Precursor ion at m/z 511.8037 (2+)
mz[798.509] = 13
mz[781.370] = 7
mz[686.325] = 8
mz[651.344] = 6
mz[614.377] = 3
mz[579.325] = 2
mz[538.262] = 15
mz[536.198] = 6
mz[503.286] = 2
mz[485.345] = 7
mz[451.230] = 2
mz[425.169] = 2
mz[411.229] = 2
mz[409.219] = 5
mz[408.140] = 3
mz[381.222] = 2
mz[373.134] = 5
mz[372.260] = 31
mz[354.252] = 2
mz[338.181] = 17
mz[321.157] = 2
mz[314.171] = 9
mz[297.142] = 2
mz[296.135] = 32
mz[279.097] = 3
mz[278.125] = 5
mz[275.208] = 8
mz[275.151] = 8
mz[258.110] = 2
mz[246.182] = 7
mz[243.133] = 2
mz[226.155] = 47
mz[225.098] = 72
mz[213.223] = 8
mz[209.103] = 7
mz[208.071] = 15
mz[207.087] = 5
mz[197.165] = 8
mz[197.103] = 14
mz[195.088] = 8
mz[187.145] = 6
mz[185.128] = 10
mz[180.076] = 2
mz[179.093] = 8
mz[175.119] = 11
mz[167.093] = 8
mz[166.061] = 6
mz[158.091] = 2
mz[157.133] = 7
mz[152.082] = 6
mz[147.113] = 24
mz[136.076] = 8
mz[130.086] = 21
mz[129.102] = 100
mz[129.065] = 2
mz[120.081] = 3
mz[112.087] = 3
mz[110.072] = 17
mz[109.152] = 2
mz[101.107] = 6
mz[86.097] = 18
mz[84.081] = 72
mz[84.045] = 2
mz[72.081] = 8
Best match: SHAIELPKK, very high
Monoisotopic mass: 1021.5920 Da
Precursor error: +0.8 ppm
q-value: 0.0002
Observed mass: 1021.593 Da
Stretches of unproven order: S1-H2
Fragment matches: imm(E-H2O) = 84.045; imm(K-NH3) = 84.081; imm(L/I) = 86.097; imm(K) = 101.107; imm(H) = 110.072; y1-H2O = 129.102; y1-NH3 = 130.086; y1 = 147.113; a2 = 197.103; b2-H2O = 207.087; b2 = 225.098; y2 = 275.208; b3-H2O = 278.125; b3 = 296.135; internal AIE = 314.171; y3-H2O = 354.252; y3 = 372.260; a4 = 381.222; b4 = 409.219; internal HAIE = 451.230; y4 = 485.345; precursor-NH3++ = 503.286; b5 = 538.262; b6 = 651.344; y7 = 798.509

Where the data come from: Sample source (organism): Hyphomicrobium sp. MC8b. Sample conditions: strain: MC8b; material: cells; medium: mineral minimal medium; time: exponential phase; genome: PRJEB40967. Proteolytic enzyme: trypsin. Spectrometer: Q Exactive HF.